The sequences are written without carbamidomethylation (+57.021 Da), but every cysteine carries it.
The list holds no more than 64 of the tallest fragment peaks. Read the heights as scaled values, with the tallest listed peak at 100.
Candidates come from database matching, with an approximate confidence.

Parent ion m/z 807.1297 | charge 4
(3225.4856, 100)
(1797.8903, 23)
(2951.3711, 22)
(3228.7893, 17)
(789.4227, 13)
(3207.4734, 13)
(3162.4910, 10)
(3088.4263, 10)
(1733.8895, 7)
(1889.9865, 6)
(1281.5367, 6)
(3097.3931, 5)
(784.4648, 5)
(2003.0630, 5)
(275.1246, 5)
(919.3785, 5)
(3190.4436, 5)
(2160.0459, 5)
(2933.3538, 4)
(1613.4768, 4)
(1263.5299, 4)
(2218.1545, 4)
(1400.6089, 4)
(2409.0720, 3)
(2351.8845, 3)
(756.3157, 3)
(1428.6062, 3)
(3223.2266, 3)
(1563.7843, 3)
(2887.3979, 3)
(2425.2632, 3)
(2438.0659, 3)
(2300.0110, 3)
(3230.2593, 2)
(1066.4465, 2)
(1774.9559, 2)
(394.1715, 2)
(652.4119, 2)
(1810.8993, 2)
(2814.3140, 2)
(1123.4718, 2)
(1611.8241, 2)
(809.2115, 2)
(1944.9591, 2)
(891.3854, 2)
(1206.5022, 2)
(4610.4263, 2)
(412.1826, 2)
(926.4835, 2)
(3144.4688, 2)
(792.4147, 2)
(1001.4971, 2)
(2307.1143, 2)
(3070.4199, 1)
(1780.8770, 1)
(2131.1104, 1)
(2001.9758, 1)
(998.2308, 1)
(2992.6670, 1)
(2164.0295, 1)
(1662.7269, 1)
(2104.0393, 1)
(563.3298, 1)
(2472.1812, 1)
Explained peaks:
m/z 563.3298: y4
m/z 789.4227: y6
m/z 926.4835: y7
m/z 1563.7843: y12
m/z 1797.8903: y14
m/z 1944.9591: y15
m/z 2001.9758: y16
m/z 1001.4971: y16++
m/z 2160.0459: y18
m/z 2307.1143: y19
m/z 2814.3140: y24
m/z 2951.3711: y25
m/z 3088.4263: y26
m/z 275.1246: b2
m/z 412.1826: b3
m/z 756.3157: b7
m/z 919.3785: b8
m/z 1066.4465: b9
m/z 1123.4718: b10
m/z 1281.5367: b12
m/z 1428.6062: b13
m/z 1662.7269: b15
m/z 2300.0110: b20
m/z 1733.8895: y14-CH4SO
m/z 1780.8770: y14-NH3
m/z 2933.3538: y25-H2O
m/z 3070.4199: y26-H2O
m/z 394.1715: b3-H2O
m/z 1206.5022: b11-H2O
m/z 1263.5299: b12-H2O
m/z 891.3854: a8
m/z 1400.6089: a13
m/z 3225.4856: parent
Candidate peptides:
#1 HHHTDGAYFGTGFPHMLFM(ox)VHPEYRPK, tentative
#2 HHHTDGAYFGTGFPHM(ox)LFMVHPEYRPK, tentative
Observed mass: 3224.490 Da

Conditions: Species sampled: Mus musculus. Sample conditions: treatment: proximity-dependent biotinylation of Lima1 interactors; extract: anti-biotin antibody enrichment of biotinylated peptides. Proteins were subjected to digestion with trypsin. Mass spectrometer: timsTOF Pro. Fragment peaks have been charge-reduced to 1+ wherever their charge could be determined.